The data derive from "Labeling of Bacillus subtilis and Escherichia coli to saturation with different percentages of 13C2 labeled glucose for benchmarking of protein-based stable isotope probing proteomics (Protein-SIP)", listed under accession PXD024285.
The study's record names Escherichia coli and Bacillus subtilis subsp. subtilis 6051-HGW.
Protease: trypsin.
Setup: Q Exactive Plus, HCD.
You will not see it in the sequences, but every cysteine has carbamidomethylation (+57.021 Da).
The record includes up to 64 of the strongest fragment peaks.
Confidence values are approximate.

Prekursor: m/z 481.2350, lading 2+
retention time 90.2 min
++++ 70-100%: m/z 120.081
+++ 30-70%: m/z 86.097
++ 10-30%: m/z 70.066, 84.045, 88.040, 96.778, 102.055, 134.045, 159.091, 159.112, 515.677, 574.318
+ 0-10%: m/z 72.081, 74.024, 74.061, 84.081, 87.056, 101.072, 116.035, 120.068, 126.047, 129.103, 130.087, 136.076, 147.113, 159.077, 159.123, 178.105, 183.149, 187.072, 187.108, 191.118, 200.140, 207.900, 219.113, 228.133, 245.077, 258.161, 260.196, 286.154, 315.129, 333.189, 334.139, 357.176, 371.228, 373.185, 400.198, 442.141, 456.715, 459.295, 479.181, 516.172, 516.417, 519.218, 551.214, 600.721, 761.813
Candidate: SVWVNLED
Est. probability: 70%
Lower-ranked matches: another sequence or form (confidence 30%)
Measured neutral mass: 960.455 Da
Ion assignments:
Imm-V: 72.081
Imm-E-18: 84.045
Imm-L/I: 86.097
Imm-N: 87.056
Imm-D: 88.040
Imm-E: 102.055
y1-18: 116.035
y1: 134.045
Imm-W: 159.091
a2: 159.112
b2: 187.108
y2-18: 245.077
internal NLE: 357.176
b3: 373.185
internal WVN: 400.198